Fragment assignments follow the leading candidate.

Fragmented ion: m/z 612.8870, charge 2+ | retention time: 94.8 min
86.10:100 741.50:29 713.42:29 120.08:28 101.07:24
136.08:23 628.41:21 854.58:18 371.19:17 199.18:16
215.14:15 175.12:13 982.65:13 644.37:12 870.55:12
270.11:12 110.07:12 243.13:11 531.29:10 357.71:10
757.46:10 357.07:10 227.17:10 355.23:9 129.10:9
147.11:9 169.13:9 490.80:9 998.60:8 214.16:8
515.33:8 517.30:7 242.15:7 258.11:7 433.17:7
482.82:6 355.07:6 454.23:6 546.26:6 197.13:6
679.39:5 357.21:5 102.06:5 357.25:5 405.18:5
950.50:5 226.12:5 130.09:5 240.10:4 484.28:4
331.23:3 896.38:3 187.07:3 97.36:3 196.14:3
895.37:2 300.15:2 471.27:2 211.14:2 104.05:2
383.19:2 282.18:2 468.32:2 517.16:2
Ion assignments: 175.12 is y1 +R | 515.33 is y4 +NLL | 628.41 is y5 +I | 741.50 is y6 +I | 854.58 is y7 +I | 982.65 is y8 +Q | 243.13 is b2 +LE | 371.19 is b3 +Q | 484.28 is b4 +I | 215.14 is a2 | 355.23 is internal QII | 468.32 is internal QIII | 86.10 is imm L/I | 101.07 is imm Q | 102.06 is imm E
Best match: LEQIIINLLR (0.98)
Mods: none; Elemental formula: C56H101N15O15; Theoretical neutral mass: 1223.7602 Da; Share of listed intensity explained: 44%; Backbone bonds with an ion: 6 of 9; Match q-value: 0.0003; Species: Paracoccus denitrificans
Probably mixed in: EGLYPGDYLIPVGEALK (3+, m/z 611.99): 147.11 is y1 | 187.07 is b2 | 300.15 is b3 | 331.23 is y3 | 517.30 is y5 | 713.42 is y7

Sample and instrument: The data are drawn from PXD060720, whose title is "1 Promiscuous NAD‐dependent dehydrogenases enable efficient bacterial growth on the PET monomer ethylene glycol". Organism: Paracoccus denitrificans SD1. Experimental condition: material: cells. The protease used was trypsin. The spectra come from Orbitrap Exploris 480, and fragmentation was by HCD.